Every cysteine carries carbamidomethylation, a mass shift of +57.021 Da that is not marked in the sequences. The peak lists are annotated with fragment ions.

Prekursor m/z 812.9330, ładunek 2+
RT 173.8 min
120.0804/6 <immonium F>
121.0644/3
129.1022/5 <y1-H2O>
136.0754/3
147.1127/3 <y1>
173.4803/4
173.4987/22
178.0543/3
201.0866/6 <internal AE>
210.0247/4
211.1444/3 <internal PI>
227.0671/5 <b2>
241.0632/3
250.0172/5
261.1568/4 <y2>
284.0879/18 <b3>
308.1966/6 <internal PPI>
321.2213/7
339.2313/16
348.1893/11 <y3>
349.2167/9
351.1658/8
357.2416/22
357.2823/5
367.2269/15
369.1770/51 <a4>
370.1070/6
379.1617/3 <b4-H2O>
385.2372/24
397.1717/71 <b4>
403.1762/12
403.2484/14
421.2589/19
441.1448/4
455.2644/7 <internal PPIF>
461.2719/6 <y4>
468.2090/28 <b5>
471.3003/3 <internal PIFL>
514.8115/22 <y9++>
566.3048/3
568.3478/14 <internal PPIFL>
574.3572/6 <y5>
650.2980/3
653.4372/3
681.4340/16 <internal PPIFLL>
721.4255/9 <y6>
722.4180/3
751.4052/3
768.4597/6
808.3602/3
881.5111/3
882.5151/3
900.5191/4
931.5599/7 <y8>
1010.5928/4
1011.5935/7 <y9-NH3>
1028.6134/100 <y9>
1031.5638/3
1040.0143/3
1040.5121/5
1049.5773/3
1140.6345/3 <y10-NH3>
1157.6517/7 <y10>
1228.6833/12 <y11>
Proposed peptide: EN(-17.03)GIAEPPIFLLSNK (confidence 50%); or EN(-17.03)GIAEPPIFLISNK (confidence 20%)
Leucine and isoleucine cannot be told apart here.

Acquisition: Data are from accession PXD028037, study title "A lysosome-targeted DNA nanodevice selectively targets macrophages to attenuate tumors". The sample originates from Mus musculus. Proteins were cut into peptides with trypsin. Acquisition: HCD on Orbitrap Fusion Lumos.